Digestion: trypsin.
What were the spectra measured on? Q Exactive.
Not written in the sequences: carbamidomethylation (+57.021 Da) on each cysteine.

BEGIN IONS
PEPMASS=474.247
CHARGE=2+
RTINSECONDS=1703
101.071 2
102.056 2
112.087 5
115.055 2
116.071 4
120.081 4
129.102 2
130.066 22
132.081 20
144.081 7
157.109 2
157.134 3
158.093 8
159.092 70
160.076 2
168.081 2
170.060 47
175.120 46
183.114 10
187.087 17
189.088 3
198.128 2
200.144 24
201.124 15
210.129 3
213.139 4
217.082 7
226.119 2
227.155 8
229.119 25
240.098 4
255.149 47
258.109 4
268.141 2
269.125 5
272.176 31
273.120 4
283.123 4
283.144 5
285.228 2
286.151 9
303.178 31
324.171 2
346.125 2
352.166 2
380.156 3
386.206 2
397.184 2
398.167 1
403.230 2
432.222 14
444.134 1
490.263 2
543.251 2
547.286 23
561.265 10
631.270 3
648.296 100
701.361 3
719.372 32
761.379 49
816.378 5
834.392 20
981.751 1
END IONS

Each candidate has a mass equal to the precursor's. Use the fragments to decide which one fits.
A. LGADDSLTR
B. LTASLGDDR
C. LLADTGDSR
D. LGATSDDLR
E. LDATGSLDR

Answer: E, LDATGSLDR. b and y ions matched: 2 for A, 2 for B, 2 for C, 3 for D and 7 for E.

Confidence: very strong
Explained peaks:
112.09	immonium R-NH3
157.11	y1-H2O
158.09	y1-NH3
175.12	y1
201.12	a2
229.12	b2
273.12	y2-NH3
386.21	y3-NH3
403.23	y3
490.26	y4
547.29	y5
701.36	y7-H2O
719.37	y7
834.39	y8